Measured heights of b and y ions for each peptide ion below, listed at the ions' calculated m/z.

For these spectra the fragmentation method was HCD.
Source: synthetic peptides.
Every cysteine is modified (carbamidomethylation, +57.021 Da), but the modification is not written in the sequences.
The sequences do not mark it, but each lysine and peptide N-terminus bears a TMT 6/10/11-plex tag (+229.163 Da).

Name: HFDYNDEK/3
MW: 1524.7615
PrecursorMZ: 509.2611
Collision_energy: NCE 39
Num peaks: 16
184.118 8 b1^2
257.652 6 b2^2
315.166 100 b3^2
367.229 79 b1
376.276 64 y1
396.698 4 b4^2
453.719 4 b5^2
505.318 39 y2
511.232 3 b6^2
514.298 13 b2
620.345 32 y3
629.324 86 b3
734.388 10 y4
792.388 7 b4
897.452 3 y5
906.431 2 b5

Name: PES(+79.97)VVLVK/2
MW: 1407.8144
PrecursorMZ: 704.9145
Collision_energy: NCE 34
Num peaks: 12
327.223 2 b1
344.252 4 y4^2
376.276 100 y1
456.266 42 b2
475.344 39 y2
588.428 43 y3
687.497 30 y4
786.565 25 y5
821.401 8 b5
934.485 6 b6
953.563 10 y6
1033.553 8 b7

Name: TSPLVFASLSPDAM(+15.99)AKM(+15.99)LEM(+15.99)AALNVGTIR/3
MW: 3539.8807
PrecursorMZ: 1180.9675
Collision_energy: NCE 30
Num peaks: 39
175.119 39 y1
288.203 11 y2
331.218 44 b1
389.251 6 y3
418.250 100 b2
446.272 28 y4
545.341 11 y5
628.387 39 b4
659.383 17 y6
727.455 100 b5
772.468 17 y7
843.505 17 y8
874.524 44 b6
904.502 11 y14^2
914.542 11 y9
940.021 11 y15^2
945.561 44 b7
1013.538 11 y16^2
1032.593 44 b8
1046.082 28 b16^2
1049.057 78 y17^2
1061.577 22 y10
1119.599 17 b17^2
1190.620 17 y11
1198.613 28 y20^2
1232.709 67 b10
1240.663 22 b19^2
1255.155 6 y21^2
1303.704 17 y12
1349.699 11 b21^2
1385.218 11 b22^2
1441.760 6 b23^2
1444.788 72 b12
1450.739 11 y13
1457.258 11 y25^2
1515.826 6 b13
1548.315 6 b25^2
1562.326 22 y27^2
1605.842 11 y28^2

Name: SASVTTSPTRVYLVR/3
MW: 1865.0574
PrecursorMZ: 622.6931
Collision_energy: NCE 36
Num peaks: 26
175.119 100 y1
274.187 6 y2
317.202 12 b1
387.271 4 y3
388.239 11 b2
403.256 3 y6^2
475.271 42 b3
502.306 11 y8^2
545.822 4 y9^2
550.335 16 y4
574.340 48 b4
596.346 6 y10^2
609.338 17 b10^2
646.870 7 y11^2
649.403 19 y5
658.872 14 b11^2
675.387 29 b5
696.404 7 y12^2
739.920 16 y13^2
740.404 55 b12^2
775.438 23 y14^2
776.435 20 b6
796.946 71 b13^2
846.480 55 b14^2
863.467 21 b7
1592.885 2 b13